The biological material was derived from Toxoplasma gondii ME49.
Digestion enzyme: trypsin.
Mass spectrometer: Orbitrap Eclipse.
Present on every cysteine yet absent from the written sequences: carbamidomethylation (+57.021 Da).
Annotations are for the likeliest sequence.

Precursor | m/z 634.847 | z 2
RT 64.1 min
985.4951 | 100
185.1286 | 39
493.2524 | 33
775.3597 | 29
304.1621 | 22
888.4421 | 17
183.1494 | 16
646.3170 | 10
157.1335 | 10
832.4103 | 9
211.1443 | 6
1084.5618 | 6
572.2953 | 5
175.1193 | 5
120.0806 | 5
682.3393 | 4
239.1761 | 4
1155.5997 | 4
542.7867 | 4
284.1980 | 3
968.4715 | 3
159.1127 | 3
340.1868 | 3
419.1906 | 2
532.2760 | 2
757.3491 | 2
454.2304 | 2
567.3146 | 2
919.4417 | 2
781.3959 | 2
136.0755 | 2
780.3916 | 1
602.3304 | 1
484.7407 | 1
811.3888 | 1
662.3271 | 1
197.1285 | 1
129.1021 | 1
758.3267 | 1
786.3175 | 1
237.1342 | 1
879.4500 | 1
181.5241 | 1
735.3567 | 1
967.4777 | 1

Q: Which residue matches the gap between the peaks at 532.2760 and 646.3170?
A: A gap of 114.0410 fits asparagine (N), residue mass 114.0429.

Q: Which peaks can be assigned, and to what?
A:
ion	m/z
a2	157.1335
y1	175.1193
internal PI-CO	183.1494
b2	185.1286
internal VP	197.1285
internal PI	211.1443
b3	284.1980
y2	304.1621
internal PIE	340.1868
y3	419.1906
internal PIEN	454.2304
y8-NH3^2	484.7407
y8^2	493.2524
y4	532.2760
y9^2	542.7867
internal PIENI	567.3146
y5	646.3170
internal PIENID	682.3393
y6-H2O	757.3491
y6-NH3	758.3267
y6	775.3597
y7	888.4421
y8-H2O	967.4777
y8-NH3	968.4715
y8	985.4951
y9	1084.5618
y10	1155.5997

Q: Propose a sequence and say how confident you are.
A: IAVPIENIDER, 99%

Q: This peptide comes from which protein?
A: Myosin H (TGME49_243250, A0A125YQD4), residues 1344 to 1354.